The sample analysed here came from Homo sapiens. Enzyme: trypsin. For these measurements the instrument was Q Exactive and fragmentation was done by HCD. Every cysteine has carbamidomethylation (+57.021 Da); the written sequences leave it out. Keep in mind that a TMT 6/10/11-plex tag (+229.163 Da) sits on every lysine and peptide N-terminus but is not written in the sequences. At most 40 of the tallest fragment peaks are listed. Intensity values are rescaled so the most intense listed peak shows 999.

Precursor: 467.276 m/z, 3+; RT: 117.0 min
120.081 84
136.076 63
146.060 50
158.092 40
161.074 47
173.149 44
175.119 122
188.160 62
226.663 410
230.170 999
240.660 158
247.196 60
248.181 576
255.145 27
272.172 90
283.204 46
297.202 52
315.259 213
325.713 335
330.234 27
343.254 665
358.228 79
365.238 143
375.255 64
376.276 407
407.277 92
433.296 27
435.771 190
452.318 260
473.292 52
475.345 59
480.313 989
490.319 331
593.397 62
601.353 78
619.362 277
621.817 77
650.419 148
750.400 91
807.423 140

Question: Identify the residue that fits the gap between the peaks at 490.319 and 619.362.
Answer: The spacing comes out at 129.043. That corresponds to glutamate (E), residue mass 129.043.

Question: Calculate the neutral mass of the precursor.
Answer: M = (m/z − 1.00728) × 3 = 1398.806 Da.

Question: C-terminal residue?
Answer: Lysine, K.

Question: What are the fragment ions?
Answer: 376.276 (y1 +K), 490.319 (y2 +N), 619.362 (y3 +E), 750.400 (y4 +M), 807.423 (y5 +G), 343.254 (b1 +L), 480.313 (b2 +H), 240.660 (b2 2+), 593.397 (b3 +I), 297.202 (b3 2+), 650.419 (b4 +G), 325.713 (b4 2+), 473.292 (y2-NH3), 601.353 (y3-H2O), 315.259 (a1), 452.318 (a2), 230.170 (whole tag)

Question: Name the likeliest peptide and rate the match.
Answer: LHIGMENK, very high

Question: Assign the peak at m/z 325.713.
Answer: m/z 325.713 is assigned as b4 2+, that is, the first 4 residues (LHIG), charge 2+.